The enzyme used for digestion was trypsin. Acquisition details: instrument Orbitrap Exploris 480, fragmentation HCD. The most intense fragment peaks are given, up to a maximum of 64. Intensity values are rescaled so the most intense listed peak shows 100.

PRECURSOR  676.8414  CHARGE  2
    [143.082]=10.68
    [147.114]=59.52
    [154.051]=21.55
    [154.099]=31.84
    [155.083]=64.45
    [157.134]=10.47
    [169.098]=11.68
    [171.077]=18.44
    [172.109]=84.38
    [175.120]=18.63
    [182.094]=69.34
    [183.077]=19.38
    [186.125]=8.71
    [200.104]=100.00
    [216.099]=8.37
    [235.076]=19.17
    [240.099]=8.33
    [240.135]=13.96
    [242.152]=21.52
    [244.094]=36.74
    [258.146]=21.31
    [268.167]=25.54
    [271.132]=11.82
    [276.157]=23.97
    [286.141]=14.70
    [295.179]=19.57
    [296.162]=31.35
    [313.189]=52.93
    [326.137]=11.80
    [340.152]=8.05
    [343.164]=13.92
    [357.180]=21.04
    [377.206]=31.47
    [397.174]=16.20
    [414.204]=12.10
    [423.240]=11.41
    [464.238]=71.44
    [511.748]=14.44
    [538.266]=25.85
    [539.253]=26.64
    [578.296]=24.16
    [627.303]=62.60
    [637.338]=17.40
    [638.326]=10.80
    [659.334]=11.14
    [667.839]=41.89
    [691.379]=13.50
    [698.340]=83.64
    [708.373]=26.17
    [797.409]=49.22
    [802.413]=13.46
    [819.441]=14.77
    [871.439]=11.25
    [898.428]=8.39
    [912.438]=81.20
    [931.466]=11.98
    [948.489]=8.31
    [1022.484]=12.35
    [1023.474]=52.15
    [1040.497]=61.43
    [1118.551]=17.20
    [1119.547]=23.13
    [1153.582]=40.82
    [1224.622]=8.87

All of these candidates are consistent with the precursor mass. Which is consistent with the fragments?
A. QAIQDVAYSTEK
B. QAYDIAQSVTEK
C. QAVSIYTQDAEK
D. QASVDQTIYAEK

Which one? A, QAIQDVAYSTEK.

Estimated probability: 0.99
Fragment ions: y1+ (147.114), y2+ (276.157), y3+ (377.206), y4+ (464.238), y5+ (627.303), y6+ (698.340), y7+ (797.409), y8+ (912.438), y9+ (1040.497), y10+ (1153.582), y11+ (1224.622), b2+ (200.104), b3+ (313.189), y2-H2O+ (258.146), y9-H2O+ (1022.484), y9-NH3+ (1023.474), y9-H2O++ (511.748), b2-H2O+ (182.094), b2-NH3+ (183.077), b3-H2O+ (295.179), b3-NH3+ (296.162), b4-H2O+ (423.240), b5-H2O+ (538.266), b5-NH3+ (539.253), b6-H2O+ (637.338), b7-H2O+ (708.373), b8-H2O+ (871.439), a2+ (172.109), prec-H2O++ (667.839), internal-QD-CO (216.099), internal-IQ (242.152), internal-QD (244.094), internal-DVA (286.141), internal-QDV (343.164), internal-IQD (357.180), internal-QDVA (414.204)